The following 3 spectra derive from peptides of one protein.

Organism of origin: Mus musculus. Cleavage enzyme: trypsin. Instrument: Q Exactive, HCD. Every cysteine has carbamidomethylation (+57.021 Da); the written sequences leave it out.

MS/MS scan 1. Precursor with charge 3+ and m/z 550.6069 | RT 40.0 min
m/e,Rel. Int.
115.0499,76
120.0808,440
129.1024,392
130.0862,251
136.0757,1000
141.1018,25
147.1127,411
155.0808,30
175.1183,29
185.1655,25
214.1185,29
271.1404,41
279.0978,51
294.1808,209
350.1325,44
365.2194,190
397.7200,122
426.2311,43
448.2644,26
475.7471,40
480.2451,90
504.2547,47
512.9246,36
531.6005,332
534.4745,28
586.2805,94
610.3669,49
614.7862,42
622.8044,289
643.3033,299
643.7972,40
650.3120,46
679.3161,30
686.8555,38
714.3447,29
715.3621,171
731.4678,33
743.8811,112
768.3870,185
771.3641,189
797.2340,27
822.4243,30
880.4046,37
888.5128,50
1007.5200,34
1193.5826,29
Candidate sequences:
1. YK(+114.04)RPGYGAYDAFK - firm
Fragment matches: [(120.0808, "imm F"), (129.1024, "y1-H2O+"), (130.0862, "y1-NH3+"), (136.0757, "imm Y"), (147.1127, "y1+"), (155.0808, "int(PG)"), (279.0978, "int(YD)"), (294.1808, "y2+"), (350.1325, "int(AYD)"), (365.2194, "y3+"), (480.2451, "y4+"), (504.2547, "b8++"), (622.8044, "y11++"), (643.3033, "y5+"), (714.3447, "y6+"), (743.8811, "y12++"), (771.3641, "y7+")]

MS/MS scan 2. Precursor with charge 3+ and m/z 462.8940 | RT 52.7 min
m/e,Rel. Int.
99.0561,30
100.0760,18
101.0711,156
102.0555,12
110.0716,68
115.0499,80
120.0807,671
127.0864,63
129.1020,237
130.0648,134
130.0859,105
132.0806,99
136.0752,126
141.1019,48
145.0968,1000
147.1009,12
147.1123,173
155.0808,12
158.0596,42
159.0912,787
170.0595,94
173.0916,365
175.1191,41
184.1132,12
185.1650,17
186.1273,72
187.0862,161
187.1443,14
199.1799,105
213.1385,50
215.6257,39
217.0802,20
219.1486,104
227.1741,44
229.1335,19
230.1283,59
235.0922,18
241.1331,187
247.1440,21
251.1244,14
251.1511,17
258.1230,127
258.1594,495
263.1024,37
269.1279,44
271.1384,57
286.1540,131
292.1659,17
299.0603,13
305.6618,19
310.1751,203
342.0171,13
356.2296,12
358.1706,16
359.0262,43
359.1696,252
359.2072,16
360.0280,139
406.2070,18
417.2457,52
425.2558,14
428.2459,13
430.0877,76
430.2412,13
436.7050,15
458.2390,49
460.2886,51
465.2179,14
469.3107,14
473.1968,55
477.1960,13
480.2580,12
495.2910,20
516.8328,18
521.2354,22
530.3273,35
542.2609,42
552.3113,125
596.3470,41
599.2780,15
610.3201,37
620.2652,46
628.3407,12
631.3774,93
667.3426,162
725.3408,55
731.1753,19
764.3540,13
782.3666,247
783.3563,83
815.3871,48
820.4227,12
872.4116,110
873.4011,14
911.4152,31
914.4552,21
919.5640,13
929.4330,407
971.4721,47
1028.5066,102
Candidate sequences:
1. TAWVFDDK(+114.04)YK - firm
Fragment matches: [(120.0807, "imm F"), (129.1020, "y1-H2O+"), (130.0859, "y1-NH3+"), (136.0752, "imm Y"), (145.0968, "a2+"), (147.1123, "y1+"), (155.0808, "b2-H2O+"), (159.0912, "imm W"), (173.0916, "b2+"), (219.1486, "int(VF-CO)"), (230.1283, "int(AW-CO)"), (247.1440, "int(VF)"), (258.1230, "int(AW)"), (258.1594, "int(WV-CO)"), (263.1024, "int(FD)"), (286.1540, "int(WV)"), (292.1659, "y2-H2O+"), (310.1751, "y2+"), (358.1706, "int(DK(+114.04))"), (359.1696, "b3+"), (406.2070, "int(K(+114.04)Y)"), (430.2412, "a4+"), (458.2390, "b4+"), (465.2179, "y6++"), (473.1968, "int(DDK(+114.04))"), (477.1960, "int(VFDD)"), (521.2354, "int(DK(+114.04)Y)"), (552.3113, "y3+"), (599.2780, "y8-NH3++"), (620.2652, "int(FDDK(+114.04))"), (667.3426, "y4+"), (764.3540, "y5-H2O+"), (782.3666, "y5+"), (911.4152, "y6-H2O+"), (929.4330, "y6+"), (1028.5066, "y7+")]

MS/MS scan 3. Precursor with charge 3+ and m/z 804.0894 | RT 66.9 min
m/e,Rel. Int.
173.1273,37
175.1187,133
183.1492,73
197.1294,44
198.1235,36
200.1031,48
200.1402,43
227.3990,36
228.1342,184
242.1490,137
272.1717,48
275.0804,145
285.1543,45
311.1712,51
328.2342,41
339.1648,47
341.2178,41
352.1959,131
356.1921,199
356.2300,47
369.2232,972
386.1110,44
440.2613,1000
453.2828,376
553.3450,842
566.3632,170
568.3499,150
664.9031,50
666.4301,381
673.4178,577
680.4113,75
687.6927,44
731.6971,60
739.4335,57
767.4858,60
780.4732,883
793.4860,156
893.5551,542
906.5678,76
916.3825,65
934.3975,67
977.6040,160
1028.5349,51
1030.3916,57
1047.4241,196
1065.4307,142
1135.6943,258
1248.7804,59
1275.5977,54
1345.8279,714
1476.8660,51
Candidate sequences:
1. AGLNCSTETMPIK(+114.04)INLIAPPR - firm
Fragment matches: [(175.1187, "y1+"), (200.1402, "int(LN-CO)"), (228.1342, "int(LN)"), (242.1490, "b3+"), (272.1717, "y2+"), (275.0804, "int(NC)"), (285.1543, "int(GLN)"), (328.2342, "int(IK(+114.04)-CO)"), (339.1648, "b4-NH3+"), (341.2178, "int(INL)"), (352.1959, "y3-NH3+"), (356.1921, "b4+"), (356.2300, "int(IK(+114.04))"), (369.2232, "y3+"), (440.2613, "y4+"), (453.2828, "int(PIK(+114.04))"), (553.3450, "y5+"), (566.3632, "int(PIK(+114.04)I)"), (568.3499, "y9++"), (664.9031, "y11-NH3++"), (666.4301, "y6+"), (673.4178, "y11++"), (680.4113, "int(PIK(+114.04)IN)"), (780.4732, "y7+"), (793.4860, "int(PIK(+114.04)INL)"), (893.5551, "y8+"), (916.3825, "b9-H2O+"), (934.3975, "b9+"), (1047.4241, "b10-H2O+"), (1065.4307, "b10+"), (1135.6943, "y9+"), (1248.7804, "y10+"), (1345.8279, "y11+"), (1476.8660, "y12+")]

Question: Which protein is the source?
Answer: Eukaryotic translation initiation factor 2 subunit 1 (Eif2s1, Q6ZWX6).

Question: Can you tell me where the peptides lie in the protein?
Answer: TAWVFDDKYK (134-143), YKRPGYGAYDAFK (142-154), AGLNCSTETMPIKINLIAPPR (214-234).

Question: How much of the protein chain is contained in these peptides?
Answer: 42 of its 315 residues (13%).